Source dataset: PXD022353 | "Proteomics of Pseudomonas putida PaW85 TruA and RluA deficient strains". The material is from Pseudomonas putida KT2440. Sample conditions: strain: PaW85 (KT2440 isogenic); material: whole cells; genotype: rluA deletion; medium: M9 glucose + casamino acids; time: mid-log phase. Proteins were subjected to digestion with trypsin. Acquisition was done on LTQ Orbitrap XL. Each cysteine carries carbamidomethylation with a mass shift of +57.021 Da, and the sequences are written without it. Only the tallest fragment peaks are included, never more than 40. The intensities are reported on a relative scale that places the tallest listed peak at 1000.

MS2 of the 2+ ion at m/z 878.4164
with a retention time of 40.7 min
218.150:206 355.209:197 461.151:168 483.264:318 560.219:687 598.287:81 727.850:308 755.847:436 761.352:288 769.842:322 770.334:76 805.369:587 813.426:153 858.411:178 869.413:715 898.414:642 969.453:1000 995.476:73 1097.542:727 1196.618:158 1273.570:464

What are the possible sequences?
* VSDEEVKAHYDQHAK, 0.98

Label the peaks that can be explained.
* 218.150 = y2
* 355.209 = y3
* 461.151 = int(SDEE)
* 483.264 = y4
* 560.219 = b5
* 598.287 = y5
* 727.850 = y12++
* 761.352 = y6
* 769.842 = b13++
* 805.369 = b14++
* 858.411 = b8
* 869.413 = p-H2O++
* 898.414 = y7
* 969.453 = y8
* 995.476 = b9
* 1097.542 = y9
* 1196.618 = y10
* 1273.570 = b11

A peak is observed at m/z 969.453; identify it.
The ion y8 accounts for m/z 969.453: the last 8 residues (AHYDQHAK), charge 1+.